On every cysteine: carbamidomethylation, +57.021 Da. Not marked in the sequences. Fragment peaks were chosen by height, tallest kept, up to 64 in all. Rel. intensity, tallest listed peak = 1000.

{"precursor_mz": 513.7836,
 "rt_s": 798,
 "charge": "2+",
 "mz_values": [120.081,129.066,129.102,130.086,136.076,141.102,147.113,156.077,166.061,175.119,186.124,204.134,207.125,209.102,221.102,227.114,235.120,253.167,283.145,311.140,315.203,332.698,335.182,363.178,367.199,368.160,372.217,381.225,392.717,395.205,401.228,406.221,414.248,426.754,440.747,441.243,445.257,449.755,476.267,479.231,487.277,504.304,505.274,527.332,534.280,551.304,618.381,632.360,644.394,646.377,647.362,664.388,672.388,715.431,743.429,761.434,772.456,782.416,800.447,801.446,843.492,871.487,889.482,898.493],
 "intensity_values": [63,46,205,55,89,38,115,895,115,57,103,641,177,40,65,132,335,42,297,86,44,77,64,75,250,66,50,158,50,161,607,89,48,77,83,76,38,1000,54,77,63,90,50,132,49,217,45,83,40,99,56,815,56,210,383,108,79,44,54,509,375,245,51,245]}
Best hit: GAPHLRPAAH
Confidence: 99%
Calculated monoisotopic mass: 1025.5519 Da; Mass error: +0.7 ppm; Matched intensity: 61%; Bonds covered: 7 of 9; Peptide ends: one end was not made by the enzyme; Stretches of unproven order: G1-A2, P7-A8
Fragment matches:
y1	156.08
y2	227.11
y4	395.21
y5	551.30
y6	664.39
y6^2	332.70
y7	801.45
y7^2	401.23
y8	898.49
y8^2	449.76
b2	129.07
b4	363.18
b5	476.27
b6	632.36
b8	800.45
b9	871.49
y2-H2O	209.10
y5-NH3	534.28
y6-NH3	647.36
y7-NH3^2	392.72
y8-NH3^2	441.24
a4	335.18
a8	772.46
a9	843.49
precursor-NH3^2	505.27
internal-PH-CO	207.13
internal-PH	235.12
internal-PHLR	504.30

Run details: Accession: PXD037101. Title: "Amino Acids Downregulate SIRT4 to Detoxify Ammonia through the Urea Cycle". Sample: Mus musculus. Experimental condition: material: liver; extract: carbamyl-lysine peptide immunoenrichment. The peptides result from digestion with trypsin. Mass spectrometer Orbitrap Fusion Lumos, fragmentation HCD.